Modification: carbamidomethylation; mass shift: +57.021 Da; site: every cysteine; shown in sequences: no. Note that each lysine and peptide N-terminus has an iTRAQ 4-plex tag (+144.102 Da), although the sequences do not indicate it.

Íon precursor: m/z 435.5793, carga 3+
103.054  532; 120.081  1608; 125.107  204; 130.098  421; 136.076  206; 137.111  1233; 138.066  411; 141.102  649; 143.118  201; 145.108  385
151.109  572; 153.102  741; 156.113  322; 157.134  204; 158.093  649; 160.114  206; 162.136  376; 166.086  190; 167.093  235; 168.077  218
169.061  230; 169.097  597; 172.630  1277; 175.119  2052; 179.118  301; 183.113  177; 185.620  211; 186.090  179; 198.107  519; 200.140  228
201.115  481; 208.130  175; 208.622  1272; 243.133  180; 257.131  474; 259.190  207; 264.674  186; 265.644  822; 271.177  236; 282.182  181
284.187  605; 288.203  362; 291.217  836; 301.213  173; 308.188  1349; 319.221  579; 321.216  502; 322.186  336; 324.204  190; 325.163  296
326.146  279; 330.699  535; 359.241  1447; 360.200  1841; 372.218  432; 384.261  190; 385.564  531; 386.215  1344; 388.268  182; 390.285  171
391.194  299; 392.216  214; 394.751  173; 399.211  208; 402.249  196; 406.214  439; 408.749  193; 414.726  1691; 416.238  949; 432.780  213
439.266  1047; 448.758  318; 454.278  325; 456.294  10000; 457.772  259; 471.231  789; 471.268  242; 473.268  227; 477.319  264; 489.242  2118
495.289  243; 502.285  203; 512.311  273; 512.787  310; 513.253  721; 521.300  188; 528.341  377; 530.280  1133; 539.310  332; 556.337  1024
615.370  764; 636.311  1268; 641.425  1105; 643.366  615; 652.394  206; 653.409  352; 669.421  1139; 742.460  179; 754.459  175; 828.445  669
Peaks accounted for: 175.119 y(1), 360.200 y(3), 489.242 y(4), 636.311 y(5), 301.213 b(1), 151.109 b(1)^2, 556.337 b(4), 669.421 b(5), 408.749 b(6)^2, 473.268 b(7)^2, 158.093 y(1)-17, 471.231 y(4)-18, 539.310 b(4)-17, 652.394 b(5)-17, 528.341 a(4), 641.425 a(5), 120.081 imm. F, 145.108 whole tag
Best candidate: RPTGLFEGQR, probability 0.98
Calculated monoisotopic mass: 1303.7119 Da | Intensity explained: 25% | Species: Homo sapiens | Measured neutral mass: 1303.716 Da

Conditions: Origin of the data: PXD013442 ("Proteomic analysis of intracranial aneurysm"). The sample was sourced from Homo sapiens. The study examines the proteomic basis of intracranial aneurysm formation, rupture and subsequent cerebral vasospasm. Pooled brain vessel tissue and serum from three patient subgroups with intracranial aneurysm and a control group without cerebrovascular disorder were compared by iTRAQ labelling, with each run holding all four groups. Conditions of this sample: material: brain vessel tissue; groups in itraq mix: control and three intracranial aneurysm subgroups (pooled). Enzymatic digestion was performed using trypsin. The fragmentation method was HCD, and the measurements were made on LTQ Orbitrap.